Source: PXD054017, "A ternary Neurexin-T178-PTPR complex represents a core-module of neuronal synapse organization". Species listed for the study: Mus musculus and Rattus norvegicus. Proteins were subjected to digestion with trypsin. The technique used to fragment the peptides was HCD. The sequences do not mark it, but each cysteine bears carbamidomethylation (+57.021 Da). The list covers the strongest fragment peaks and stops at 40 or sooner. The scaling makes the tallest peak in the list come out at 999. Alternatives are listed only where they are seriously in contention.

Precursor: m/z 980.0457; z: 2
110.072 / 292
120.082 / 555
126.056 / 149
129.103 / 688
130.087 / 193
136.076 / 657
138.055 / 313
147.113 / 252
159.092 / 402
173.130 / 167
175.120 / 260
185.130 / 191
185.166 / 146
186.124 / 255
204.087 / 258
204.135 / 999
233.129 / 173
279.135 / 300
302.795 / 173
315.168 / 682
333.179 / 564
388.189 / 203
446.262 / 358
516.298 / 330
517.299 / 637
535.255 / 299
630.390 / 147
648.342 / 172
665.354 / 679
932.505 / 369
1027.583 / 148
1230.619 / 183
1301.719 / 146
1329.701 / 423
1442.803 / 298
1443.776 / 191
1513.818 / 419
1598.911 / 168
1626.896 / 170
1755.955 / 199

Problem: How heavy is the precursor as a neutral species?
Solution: Result 1958.077 Da; calc: (m/z − 1.00728) × 2.

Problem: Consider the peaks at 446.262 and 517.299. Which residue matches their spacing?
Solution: The match is alanine (A): gap 71.037, residue mass 71.037.

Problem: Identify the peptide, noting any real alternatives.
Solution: [Gln->pyro-Glu]-QLYFLQRPSNVIAIEGK
Assignment confidence: 0.99

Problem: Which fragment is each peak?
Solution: 204.135 y2, 129.103 y1-H2O, 315.168 y3-H2O, 665.354 b11²⁺, 136.076 imm(Y), 517.299 y5, 333.179 y3, 120.082 imm(F), 1329.701 b11, 1513.818 b13, 932.505 b7, 446.262 y4, 535.255 b4, 1442.803 b12, 186.124 y2-H2O, 147.113 y1, 388.189 b3, 1755.955 b15, 130.087 y1-NH3, 185.130 internal IA, 1230.619 b10, 648.342 b5, 1626.896 b14, 1598.911 a14, 1027.583 y10, 630.390 y6

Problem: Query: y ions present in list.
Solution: y1, y2, y3, y4, y5, y6 and y10.

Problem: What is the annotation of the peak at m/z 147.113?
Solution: m/z 147.113 is y1: the last residue (K), charge 1+.